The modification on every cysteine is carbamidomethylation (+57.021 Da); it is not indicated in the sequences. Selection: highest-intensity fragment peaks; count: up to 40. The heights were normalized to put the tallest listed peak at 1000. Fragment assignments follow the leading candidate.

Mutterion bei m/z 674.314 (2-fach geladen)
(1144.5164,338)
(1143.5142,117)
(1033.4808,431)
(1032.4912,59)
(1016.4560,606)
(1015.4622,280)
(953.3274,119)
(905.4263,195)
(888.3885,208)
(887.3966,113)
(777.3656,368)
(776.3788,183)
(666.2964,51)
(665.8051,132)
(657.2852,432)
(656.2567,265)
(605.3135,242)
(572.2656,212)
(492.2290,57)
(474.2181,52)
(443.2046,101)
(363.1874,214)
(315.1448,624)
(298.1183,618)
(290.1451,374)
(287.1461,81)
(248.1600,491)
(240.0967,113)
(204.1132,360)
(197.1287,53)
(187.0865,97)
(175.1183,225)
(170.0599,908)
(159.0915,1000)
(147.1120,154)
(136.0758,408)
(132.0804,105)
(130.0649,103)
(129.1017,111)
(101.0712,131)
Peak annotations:
y(1) 147.1120
y(2) 248.1600
y(3) 363.1874
y(4) 492.2290
y(5) 605.3135
y(7) 777.3656
y(8) 905.4263
y(9) 1033.4808
b(2) 315.1448
b(3) 443.2046
y(1)-18 129.1017
y(4)-18 474.2181
y(8)-17 888.3885
y(9)-18 1015.4622
y(9)-17 1016.4560
y(10)-17 1144.5164
y(10)-18^2 572.2656
b(2)-17 298.1183
a(2) 287.1461
precursor-17^2 665.8051
Q immonium 101.0712
W immonium 159.0915
Match: WQQQGDLQ[+0.9840]DTK
Estimated confidence: 99%
Theoretical neutral mass: 1346.6103 Da
Intensity explained: 62%
From protein: Secretogranin-1 (CHGB, P05060)
Protein's organism: Homo sapiens
Neutral mass: 1346.613 Da
Order taken from the database: W1-Q2, G5-D6

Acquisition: The sample derives from Homo sapiens. For digestion, trypsin was used. Fragmentation = HCD.